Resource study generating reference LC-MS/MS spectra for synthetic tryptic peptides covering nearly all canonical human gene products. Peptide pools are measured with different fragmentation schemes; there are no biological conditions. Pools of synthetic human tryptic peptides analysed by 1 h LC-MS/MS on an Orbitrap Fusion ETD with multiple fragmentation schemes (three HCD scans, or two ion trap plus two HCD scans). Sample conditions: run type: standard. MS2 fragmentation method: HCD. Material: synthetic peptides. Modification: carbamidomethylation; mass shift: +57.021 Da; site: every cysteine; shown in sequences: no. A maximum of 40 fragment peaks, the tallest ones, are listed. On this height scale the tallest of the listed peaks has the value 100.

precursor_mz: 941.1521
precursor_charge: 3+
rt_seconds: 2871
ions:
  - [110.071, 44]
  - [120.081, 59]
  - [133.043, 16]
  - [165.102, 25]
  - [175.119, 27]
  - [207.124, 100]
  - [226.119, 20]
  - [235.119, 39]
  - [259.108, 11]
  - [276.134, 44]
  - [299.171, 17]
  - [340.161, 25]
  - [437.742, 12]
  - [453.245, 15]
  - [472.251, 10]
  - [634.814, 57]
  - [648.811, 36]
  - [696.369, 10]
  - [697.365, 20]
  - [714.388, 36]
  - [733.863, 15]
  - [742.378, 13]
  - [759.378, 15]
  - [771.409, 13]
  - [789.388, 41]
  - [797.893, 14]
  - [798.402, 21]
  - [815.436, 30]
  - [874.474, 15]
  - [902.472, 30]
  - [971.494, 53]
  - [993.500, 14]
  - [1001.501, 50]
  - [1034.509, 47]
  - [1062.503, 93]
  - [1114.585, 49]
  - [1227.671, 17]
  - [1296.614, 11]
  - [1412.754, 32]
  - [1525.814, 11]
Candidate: FQLERDLCPHLGQILGETPQNLSR [99%]
Mods: only the fixed ones; Molecular formula: C122H197N37O38S; Monoisotopic mass: 2820.4341 Da; Explained intensity: 81%; Order not fixed by the main ion series: F1-Q2, L3-D6, P9-H10, G16-E17, P19-S23
Explained peaks:
mz,ion
175.119,y1
714.388,y6
815.436,y7
1001.501,y9
1114.585,y10
1227.671,y11
1412.754,y13
276.134,b2
789.388,b6
902.472,b7
1062.503,b8
1296.614,b10
648.811,b10^2
733.863,b12^2
797.893,b13^2
472.251,y4-NH3
697.365,y6-NH3
259.108,b2-NH3
874.474,a7
1034.509,a8
207.124,int PH-CO
226.119,int PQ
235.119,int PH
299.171,int LGQ
340.161,int PQN
453.245,int PQNL
110.071,H immonium
120.081,F immonium
133.043,C(cam) immonium
798.402,b13^2 iso1